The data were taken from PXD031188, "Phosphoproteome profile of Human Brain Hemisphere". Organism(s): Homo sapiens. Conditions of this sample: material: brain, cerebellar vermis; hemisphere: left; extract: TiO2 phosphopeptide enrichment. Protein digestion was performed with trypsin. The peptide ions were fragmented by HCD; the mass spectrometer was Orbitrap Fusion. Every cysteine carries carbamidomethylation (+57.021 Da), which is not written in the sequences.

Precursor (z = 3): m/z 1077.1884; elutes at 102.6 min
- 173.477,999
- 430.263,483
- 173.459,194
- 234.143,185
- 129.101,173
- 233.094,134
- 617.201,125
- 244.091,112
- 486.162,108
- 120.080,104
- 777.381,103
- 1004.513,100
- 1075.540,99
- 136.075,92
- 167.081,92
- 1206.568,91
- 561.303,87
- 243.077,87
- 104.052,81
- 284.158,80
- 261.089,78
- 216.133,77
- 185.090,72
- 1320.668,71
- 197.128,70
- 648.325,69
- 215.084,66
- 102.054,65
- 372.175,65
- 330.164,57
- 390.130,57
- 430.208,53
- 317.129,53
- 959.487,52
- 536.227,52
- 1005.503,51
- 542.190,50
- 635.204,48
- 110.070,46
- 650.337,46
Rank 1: EMENMYIEELKSSVNLLMANLESMPVSK, 90%
Mods: none
Calculated mass: 3228.5426 Da
Precursor error: +0.2 ppm
Bonds covered: 8 of 27
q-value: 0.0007
Source protein: Calcium-dependent secretion activator 1 (CADPS, Q9ULU8)
Position in protein: 334-361
Protein's organism: Homo sapiens
Precursor neutral mass: 3228.543 Da
Order not shown by the fragments: E1-M2, N4-L17, A19-L21, E22-S23, P25-V26, S27-K28
Explained peaks:
102.054 → a1
104.052 → imm(M)
129.101 → y1-H2O
136.075 → imm(Y)
197.128 → PV internal
216.133 → y2-H2O
233.094 → a2
234.143 → y2
243.077 → b2-H2O
244.091 → EN internal
261.089 → b2
284.158 → PVS internal
330.164 → LES internal
372.175 → IEE internal
390.130 → b3
430.208 → LMAN internal
430.263 → y4
486.162 → b4-H2O
561.303 → y5
617.201 → b5-H2O
777.381 → y7
1075.540 → y10
1206.568 → y11